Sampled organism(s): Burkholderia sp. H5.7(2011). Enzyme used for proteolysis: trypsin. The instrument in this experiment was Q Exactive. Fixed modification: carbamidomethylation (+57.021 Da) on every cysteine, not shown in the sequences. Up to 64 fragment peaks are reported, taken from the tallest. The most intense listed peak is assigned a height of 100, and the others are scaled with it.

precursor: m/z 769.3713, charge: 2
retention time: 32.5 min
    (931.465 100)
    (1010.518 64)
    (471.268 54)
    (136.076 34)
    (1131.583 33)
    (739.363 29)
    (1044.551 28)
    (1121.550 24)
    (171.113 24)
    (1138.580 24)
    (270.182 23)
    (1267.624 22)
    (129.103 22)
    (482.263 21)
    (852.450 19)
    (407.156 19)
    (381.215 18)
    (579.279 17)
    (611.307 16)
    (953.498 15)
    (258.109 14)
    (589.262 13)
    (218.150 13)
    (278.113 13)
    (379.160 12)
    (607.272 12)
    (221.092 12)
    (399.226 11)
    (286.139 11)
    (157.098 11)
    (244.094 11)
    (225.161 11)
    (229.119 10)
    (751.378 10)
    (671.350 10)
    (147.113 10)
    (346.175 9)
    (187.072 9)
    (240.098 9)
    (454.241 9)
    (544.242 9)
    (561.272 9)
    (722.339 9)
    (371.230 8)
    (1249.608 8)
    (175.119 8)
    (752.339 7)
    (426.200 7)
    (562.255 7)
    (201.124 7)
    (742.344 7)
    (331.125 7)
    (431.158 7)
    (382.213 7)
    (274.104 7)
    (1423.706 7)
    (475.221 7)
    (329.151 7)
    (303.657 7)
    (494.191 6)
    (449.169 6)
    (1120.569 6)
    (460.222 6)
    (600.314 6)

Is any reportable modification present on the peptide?
No, there is none to report.

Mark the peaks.
175.119 → y1+
471.268 → y4+
600.314 → y5+
671.350 → y6+
931.465 → y8+
1044.551 → y9+
1131.583 → y10+
221.092 → b2+
278.113 → b3+
407.156 → b4+
494.191 → b5+
607.272 → b6+
454.241 → y4-NH3+
751.378 → y7-NH3+
589.262 → b6-H2O+
379.160 → a4+
579.279 → a6+
244.094 → int(GGE)
274.104 → int(GES)
331.125 → int(GGES)
426.200 → int(AEPQ)
136.076 → imm. Y

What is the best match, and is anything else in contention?
YGGESLYPAEPQAR
Certainty: firm